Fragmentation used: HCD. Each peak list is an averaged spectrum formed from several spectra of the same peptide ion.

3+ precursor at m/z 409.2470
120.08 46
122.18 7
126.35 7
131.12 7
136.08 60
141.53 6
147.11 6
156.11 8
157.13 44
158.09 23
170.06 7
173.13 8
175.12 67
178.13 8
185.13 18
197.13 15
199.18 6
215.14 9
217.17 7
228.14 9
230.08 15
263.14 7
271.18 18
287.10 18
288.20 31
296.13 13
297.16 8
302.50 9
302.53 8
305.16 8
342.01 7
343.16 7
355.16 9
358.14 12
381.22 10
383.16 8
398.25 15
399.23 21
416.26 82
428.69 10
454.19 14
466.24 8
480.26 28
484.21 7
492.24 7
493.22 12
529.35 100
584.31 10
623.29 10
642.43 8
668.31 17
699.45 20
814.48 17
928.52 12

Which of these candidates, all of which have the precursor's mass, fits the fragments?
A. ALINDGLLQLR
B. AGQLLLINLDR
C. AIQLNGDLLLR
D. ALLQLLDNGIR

(A)
The b and y ion matches total 10 for A, 1 for B, 3 for C and 4 for D.

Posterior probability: 99%
Peak annotations: 175.12 [y1 +R], 288.20 [y2 +L], 416.26 [y3 +Q], 529.35 [y4 +L], 642.43 [y5 +L], 699.45 [y6 +G], 814.48 [y7 +D], 928.52 [y8 +N], 185.13 [b2 +AL], 584.31 [b6], 158.09 [y1-NH3], 271.18 [y2-NH3], 398.25 [y3-H2O], 399.23 [y3-NH3], 157.13 [a2], 228.14 [internal IN], 230.08 [internal ND], 287.10 [internal NDG], 343.16 [internal IND]